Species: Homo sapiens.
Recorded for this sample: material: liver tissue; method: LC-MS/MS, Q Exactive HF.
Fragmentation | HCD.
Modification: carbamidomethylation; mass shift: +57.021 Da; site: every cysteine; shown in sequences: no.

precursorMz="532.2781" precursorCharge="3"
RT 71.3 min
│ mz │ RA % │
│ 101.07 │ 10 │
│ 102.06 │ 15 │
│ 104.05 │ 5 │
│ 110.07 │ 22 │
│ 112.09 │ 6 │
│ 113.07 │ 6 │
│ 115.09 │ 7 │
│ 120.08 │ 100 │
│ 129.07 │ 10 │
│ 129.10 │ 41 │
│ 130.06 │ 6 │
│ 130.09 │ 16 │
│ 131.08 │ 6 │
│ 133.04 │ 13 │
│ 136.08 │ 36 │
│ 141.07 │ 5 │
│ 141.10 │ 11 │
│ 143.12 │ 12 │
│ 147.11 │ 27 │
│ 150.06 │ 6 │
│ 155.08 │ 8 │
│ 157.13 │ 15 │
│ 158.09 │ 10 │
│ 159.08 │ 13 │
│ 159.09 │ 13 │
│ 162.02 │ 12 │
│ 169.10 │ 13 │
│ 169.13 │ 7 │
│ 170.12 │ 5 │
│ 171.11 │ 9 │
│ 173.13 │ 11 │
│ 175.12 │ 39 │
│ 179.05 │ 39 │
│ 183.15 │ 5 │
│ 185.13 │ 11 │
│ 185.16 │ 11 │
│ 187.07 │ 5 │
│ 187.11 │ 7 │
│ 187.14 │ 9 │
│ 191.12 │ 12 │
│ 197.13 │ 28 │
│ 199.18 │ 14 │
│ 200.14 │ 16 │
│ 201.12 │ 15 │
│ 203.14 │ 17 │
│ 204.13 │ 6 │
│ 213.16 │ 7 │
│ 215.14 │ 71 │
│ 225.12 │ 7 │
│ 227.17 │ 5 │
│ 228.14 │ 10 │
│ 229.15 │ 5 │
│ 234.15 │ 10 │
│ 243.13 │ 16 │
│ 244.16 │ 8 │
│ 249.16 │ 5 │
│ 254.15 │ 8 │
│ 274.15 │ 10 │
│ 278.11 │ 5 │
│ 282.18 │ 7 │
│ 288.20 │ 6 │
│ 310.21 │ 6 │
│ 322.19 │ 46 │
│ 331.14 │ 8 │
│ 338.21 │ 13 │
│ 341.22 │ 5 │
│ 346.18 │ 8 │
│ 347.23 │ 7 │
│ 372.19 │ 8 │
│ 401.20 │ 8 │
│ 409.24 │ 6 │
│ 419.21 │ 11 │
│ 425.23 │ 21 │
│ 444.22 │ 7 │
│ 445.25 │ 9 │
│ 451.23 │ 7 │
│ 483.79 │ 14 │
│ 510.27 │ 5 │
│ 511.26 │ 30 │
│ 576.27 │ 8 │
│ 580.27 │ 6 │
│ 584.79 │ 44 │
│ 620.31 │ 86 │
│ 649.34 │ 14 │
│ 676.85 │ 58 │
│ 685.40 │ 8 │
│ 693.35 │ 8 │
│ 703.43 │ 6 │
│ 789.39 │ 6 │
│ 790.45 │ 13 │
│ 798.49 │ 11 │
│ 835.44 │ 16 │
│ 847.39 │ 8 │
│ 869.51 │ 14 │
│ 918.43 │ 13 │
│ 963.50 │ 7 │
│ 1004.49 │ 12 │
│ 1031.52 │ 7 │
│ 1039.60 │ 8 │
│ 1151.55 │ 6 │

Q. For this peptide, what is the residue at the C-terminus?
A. Arginine, symbol R.

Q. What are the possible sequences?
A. EIIAFGDRLEEFR (99%)

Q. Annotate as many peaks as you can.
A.
  175.12 y1
  322.19 y2
  451.23 y3
  580.27 y4
  693.35 y5
  425.23 y6++
  511.26 y8++
  584.79 y9++
  620.31 y10++
  676.85 y11++
  243.13 b2
  158.09 y1-NH3
  1004.49 y8-NH3
  1151.55 y9-NH3
  576.27 y9-NH3++
  225.12 b2-H2O
  338.21 b3-H2O
  409.24 b4-H2O
  102.06 a1
  215.14 a2
  157.13 int IA-CO
  185.13 int IA
  199.18 int II-CO
  227.17 int II
  112.09 immonium R-NH3
  120.08 immonium F

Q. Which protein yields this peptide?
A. Peroxiredoxin-4 (PRDX4, Q13162), residues 127 to 139.

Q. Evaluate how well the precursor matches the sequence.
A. The calculated value is m/z 532.2790, and the resulting error is -1.7 ppm.

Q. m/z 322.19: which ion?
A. m/z 322.19 is y2: the last 2 residues (FR), charge 1+.